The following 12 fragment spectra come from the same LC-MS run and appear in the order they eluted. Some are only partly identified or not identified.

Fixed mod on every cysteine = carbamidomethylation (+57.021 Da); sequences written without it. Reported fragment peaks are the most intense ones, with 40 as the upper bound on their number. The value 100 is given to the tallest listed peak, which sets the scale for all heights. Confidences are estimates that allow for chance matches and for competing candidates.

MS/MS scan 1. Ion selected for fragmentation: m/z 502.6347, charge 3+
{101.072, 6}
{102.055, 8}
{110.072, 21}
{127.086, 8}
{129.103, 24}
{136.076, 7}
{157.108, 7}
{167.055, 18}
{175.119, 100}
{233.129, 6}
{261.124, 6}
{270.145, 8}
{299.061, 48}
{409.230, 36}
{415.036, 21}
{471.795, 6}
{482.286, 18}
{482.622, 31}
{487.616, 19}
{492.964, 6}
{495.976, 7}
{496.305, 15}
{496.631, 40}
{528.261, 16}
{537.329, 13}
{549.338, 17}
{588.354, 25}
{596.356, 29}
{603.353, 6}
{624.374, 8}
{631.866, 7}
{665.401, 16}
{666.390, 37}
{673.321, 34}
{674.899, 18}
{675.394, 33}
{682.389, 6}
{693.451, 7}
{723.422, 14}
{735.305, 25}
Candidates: no reliable match

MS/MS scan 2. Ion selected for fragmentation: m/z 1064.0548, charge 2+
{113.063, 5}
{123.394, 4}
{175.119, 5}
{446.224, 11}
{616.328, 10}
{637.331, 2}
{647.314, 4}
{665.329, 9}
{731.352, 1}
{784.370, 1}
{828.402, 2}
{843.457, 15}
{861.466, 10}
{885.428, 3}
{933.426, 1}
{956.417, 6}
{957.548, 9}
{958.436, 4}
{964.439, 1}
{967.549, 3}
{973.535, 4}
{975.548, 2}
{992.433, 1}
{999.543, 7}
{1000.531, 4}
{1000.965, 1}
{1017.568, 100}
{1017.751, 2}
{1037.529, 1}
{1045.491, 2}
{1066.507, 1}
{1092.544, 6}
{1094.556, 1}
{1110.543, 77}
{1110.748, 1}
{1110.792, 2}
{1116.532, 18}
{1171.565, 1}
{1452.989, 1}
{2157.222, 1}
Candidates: no reliable match

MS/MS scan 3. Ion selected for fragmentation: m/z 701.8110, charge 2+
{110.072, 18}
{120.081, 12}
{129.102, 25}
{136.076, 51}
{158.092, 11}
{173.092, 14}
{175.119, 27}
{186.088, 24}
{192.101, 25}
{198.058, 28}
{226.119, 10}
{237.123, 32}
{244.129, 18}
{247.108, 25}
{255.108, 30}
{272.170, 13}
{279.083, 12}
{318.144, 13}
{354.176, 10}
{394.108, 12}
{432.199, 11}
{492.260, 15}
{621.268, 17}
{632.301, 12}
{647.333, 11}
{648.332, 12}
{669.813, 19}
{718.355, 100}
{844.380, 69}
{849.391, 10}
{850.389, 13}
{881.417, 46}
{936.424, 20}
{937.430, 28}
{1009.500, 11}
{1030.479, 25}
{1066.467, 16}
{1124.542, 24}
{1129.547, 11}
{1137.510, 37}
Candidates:
1) M[Oxidation]MDKYPEMVSR - 0.70
2) MM[Oxidation]DKYPEMVSR - 0.30
The doubt is over which residue is modified.
Protein's organism: Homo sapiens
Fragment matches under the best match:
{110.072, 18} "?"
{120.081, 12} "?"
{129.102, 25} "?"
{136.076, 51} "imm. Y"
{158.092, 11} "y1-NH3"
{173.092, 14} "?"
{175.119, 27} "y1"
{186.088, 24} "?"
{192.101, 25} "?"
{198.058, 28} "?"
{226.119, 10} "?"
{237.123, 32} "?"
{244.129, 18} "?"
{247.108, 25} "?"
{255.108, 30} "?"
{272.170, 13} "?"
{279.083, 12} "b2"
{318.144, 13} "?"
{354.176, 10} "?"
{394.108, 12} "b3"
{432.199, 11} "?"
{492.260, 15} "y4"
{621.268, 17} "b5-CH4SO"
{632.301, 12} "?"
{647.333, 11} "?"
{648.332, 12} "?"
{669.813, 19} "prec-CH4SO^2+"
{718.355, 100} "y6"
{844.380, 69} "?"
{849.391, 10} "?"
{850.389, 13} "?"
{881.417, 46} "y7"
{936.424, 20} "?"
{937.430, 28} "?"
{1009.500, 11} "?"
{1030.479, 25} "?"
{1066.467, 16} "?"
{1124.542, 24} "y9"
{1129.547, 11} "?"
{1137.510, 37} "?"

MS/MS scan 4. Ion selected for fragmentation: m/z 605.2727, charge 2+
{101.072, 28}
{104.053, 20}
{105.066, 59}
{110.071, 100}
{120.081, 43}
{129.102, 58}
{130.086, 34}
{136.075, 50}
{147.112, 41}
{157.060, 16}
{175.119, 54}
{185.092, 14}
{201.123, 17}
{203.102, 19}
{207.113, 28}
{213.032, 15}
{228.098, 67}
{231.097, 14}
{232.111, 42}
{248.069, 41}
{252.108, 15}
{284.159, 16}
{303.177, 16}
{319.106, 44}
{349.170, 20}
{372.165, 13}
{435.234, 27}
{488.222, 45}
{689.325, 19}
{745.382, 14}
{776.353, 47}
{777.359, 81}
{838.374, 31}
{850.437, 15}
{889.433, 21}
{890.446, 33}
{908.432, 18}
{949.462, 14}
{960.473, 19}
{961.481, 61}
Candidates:
1) SFHNLMMSDK - 0.90
Modifications: none
Molecular formula: C51H80N14O16S2
Calculated mass: 1208.5318 Da
Intensity explained: 33%
Protein's organism: Homo sapiens
Fragment matches:
{101.072, 28} "?"
{104.053, 20} "imm. M"
{105.066, 59} "?"
{110.071, 100} "imm. H"
{120.081, 43} "imm. F"
{129.102, 58} "y1-H2O"
{130.086, 34} "y1-NH3"
{136.075, 50} "?"
{147.112, 41} "y1"
{157.060, 16} "?"
{175.119, 54} "?"
{185.092, 14} "?"
{201.123, 17} "?"
{203.102, 19} "?"
{207.113, 28} "a2"
{213.032, 15} "?"
{228.098, 67} "?"
{231.097, 14} "?"
{232.111, 42} "?"
{248.069, 41} "?"
{252.108, 15} "?"
{284.159, 16} "?"
{303.177, 16} "?"
{319.106, 44} "?"
{349.170, 20} "y3"
{372.165, 13} "b3"
{435.234, 27} "?"
{488.222, 45} "y8^2+"
{689.325, 19} "?"
{745.382, 14} "?"
{776.353, 47} "?"
{777.359, 81} "?"
{838.374, 31} "y7"
{850.437, 15} "?"
{889.433, 21} "?"
{890.446, 33} "?"
{908.432, 18} "?"
{949.462, 14} "?"
{960.473, 19} "?"
{961.481, 61} "?"

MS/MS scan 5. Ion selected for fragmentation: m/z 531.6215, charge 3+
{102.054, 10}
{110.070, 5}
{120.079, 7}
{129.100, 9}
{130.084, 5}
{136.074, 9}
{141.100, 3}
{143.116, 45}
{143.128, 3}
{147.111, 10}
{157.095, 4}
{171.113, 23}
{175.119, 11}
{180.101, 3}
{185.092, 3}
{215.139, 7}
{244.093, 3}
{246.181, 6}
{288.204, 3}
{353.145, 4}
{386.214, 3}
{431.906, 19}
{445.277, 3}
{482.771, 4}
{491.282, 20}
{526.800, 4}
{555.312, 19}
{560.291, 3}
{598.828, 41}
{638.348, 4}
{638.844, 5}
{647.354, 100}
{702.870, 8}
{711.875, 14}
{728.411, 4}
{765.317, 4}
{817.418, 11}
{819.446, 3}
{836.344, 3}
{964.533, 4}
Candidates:
1) GLEPSGAPRPNLTQR - 0.99
Modifications: none
Molecular formula: C67H113N23O22
Calculated mass: 1591.8431 Da
Intensity explained: 77%
Protein's organism: Homo sapiens
Fragment matches:
{102.054, 10} "imm. E"
{110.070, 5} "?"
{120.079, 7} "?"
{129.100, 9} "?"
{130.084, 5} "?"
{136.074, 9} "?"
{141.100, 3} "?"
{143.116, 45} "a2"
{143.128, 3} "?"
{147.111, 10} "?"
{157.095, 4} "?"
{171.113, 23} "b2"
{175.119, 11} "y1"
{180.101, 3} "?"
{185.092, 3} "PS internal"
{215.139, 7} "LT internal"
{244.093, 3} "?"
{246.181, 6} "?"
{288.204, 3} "?"
{353.145, 4} "?"
{386.214, 3} "y3-H2O"
{431.906, 19} "y12^3+"
{445.277, 3} "?"
{482.771, 4} "y8-NH3^2+"
{491.282, 20} "y8^2+"
{526.800, 4} "y9^2+"
{555.312, 19} "y10^2+"
{560.291, 3} "?"
{598.828, 41} "y11^2+"
{638.348, 4} "y12-H2O^2+"
{638.844, 5} "y12-NH3^2+"
{647.354, 100} "y12^2+"
{702.870, 8} "y13-H2O^2+"
{711.875, 14} "y13^2+"
{728.411, 4} "y6"
{765.317, 4} "?"
{817.418, 11} "?"
{819.446, 3} "?"
{836.344, 3} "?"
{964.533, 4} "y8-NH3"

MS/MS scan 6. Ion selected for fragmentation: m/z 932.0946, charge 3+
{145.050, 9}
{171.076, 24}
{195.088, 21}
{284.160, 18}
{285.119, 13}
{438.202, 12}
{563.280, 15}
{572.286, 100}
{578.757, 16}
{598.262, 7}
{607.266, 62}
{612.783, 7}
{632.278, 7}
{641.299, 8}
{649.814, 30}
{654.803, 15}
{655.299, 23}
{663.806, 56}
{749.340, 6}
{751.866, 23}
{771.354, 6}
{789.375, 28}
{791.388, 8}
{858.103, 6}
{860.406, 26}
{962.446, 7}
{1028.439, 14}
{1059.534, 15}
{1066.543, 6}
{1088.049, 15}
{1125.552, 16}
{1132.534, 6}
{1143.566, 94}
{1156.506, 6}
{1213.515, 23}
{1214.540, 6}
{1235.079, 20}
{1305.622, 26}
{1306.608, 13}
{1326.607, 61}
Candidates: no reliable match

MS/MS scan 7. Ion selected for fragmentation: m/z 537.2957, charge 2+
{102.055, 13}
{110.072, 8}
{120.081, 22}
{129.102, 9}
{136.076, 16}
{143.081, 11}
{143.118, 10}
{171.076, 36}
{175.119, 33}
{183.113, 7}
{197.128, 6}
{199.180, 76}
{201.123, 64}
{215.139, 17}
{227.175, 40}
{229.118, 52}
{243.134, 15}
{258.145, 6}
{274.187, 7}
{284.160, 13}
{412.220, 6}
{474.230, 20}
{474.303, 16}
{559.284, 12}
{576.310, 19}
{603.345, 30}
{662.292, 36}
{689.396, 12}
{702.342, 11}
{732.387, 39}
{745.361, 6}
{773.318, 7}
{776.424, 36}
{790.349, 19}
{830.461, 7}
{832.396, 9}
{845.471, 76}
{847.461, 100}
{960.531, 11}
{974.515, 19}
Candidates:
1) VELEETVVR - 0.99
Modifications: none
Molecular formula: C46H80N12O17
Calculated mass: 1072.5764 Da
Intensity explained: 37%
Protein's organism: Homo sapiens
Fragment matches:
{102.055, 13} "imm. E"
{110.072, 8} "?"
{120.081, 22} "?"
{129.102, 9} "?"
{136.076, 16} "?"
{143.081, 11} "?"
{143.118, 10} "?"
{171.076, 36} "?"
{175.119, 33} "y1"
{183.113, 7} "?"
{197.128, 6} "?"
{199.180, 76} "?"
{201.123, 64} "a2"
{215.139, 17} "?"
{227.175, 40} "?"
{229.118, 52} "b2"
{243.134, 15} "?"
{258.145, 6} "?"
{274.187, 7} "y2"
{284.160, 13} "?"
{412.220, 6} "?"
{474.230, 20} "?"
{474.303, 16} "y4"
{559.284, 12} "?"
{576.310, 19} "?"
{603.345, 30} "y5"
{662.292, 36} "?"
{689.396, 12} "?"
{702.342, 11} "?"
{732.387, 39} "y6"
{745.361, 6} "?"
{773.318, 7} "?"
{776.424, 36} "?"
{790.349, 19} "?"
{830.461, 7} "?"
{832.396, 9} "?"
{845.471, 76} "y7"
{847.461, 100} "?"
{960.531, 11} "?"
{974.515, 19} "y8"
Another precursor seems to contribute: LLASINSTVR, charge 2, m/z 537.32; its peaks: b2 227.175, y5 576.310, y6 689.396, y7 776.424, y8 847.461

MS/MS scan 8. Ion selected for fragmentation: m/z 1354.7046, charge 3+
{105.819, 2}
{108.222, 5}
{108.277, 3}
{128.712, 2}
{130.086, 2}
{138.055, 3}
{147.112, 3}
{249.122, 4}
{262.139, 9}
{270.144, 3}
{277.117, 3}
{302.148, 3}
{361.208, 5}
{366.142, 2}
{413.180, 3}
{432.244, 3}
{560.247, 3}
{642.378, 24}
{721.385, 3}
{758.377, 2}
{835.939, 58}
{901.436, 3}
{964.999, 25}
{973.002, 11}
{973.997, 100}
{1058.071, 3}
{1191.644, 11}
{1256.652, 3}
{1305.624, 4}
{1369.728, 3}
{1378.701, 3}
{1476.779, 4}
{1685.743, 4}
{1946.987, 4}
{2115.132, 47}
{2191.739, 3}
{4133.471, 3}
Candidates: unidentified

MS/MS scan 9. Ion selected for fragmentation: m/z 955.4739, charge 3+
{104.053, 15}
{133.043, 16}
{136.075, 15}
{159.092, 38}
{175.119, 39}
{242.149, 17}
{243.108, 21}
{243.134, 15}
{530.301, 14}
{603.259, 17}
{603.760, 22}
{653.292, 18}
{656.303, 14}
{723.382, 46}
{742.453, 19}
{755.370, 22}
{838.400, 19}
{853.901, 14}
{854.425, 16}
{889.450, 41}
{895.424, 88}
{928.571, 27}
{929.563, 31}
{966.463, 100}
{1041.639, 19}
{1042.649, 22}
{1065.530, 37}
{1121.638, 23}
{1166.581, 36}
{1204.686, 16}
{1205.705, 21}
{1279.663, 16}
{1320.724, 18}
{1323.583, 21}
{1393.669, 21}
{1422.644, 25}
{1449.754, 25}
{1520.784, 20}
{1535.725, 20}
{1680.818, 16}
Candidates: unidentified

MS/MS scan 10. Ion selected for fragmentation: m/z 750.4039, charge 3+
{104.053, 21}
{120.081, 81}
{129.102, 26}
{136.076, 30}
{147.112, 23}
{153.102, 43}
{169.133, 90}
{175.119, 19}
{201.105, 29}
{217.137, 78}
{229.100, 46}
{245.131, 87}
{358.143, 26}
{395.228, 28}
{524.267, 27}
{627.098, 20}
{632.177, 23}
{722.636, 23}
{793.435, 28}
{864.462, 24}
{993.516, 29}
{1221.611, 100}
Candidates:
1) LMISAGQLTLPMEAGLVEFTK - 0.90
Modifications: none
Molecular formula: C101H169N23O30S2
Calculated mass: 2248.1847 Da
Intensity explained: 73%
Protein's organism: Homo sapiens
Fragment matches:
{104.053, 21} "imm. M"
{120.081, 81} "imm. F"
{129.102, 26} "y1-H2O"
{136.076, 30} "?"
{147.112, 23} "y1"
{153.102, 43} "?"
{169.133, 90} "?"
{175.119, 19} "?"
{201.105, 29} "PM-CO internal"
{217.137, 78} "a2"
{229.100, 46} "PM internal"
{245.131, 87} "b2"
{358.143, 26} "PME internal"
{395.228, 28} "y3"
{524.267, 27} "y4"
{627.098, 20} "?"
{632.177, 23} "?"
{722.636, 23} "?"
{793.435, 28} "y7"
{864.462, 24} "y8"
{993.516, 29} "y9"
{1221.611, 100} "y11"

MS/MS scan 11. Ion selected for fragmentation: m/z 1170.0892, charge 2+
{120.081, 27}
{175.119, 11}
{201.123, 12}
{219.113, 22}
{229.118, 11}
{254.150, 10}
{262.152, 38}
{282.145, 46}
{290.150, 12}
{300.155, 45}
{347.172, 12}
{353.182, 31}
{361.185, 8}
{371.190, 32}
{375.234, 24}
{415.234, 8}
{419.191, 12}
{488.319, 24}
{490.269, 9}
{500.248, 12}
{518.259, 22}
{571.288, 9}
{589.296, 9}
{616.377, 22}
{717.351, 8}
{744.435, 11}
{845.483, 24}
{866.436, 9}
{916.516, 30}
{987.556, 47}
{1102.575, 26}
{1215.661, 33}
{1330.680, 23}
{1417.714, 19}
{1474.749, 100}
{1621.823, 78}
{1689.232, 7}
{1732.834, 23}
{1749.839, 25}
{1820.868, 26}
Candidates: no confident match

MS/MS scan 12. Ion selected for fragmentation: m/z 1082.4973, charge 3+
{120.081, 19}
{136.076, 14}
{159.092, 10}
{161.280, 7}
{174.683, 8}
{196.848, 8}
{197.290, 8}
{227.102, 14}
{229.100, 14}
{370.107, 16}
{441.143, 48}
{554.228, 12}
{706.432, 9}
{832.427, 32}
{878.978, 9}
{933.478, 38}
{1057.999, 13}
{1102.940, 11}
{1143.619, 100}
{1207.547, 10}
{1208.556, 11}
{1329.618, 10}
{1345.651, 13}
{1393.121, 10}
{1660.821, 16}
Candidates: not identified

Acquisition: Derived from Homo sapiens. Conditions of this sample: material: tumor tissue; clinical group: papillary craniopharyngioma. Proteolysis was carried out with trypsin. MS/MS on Q Exactive Plus, fragmentation by HCD.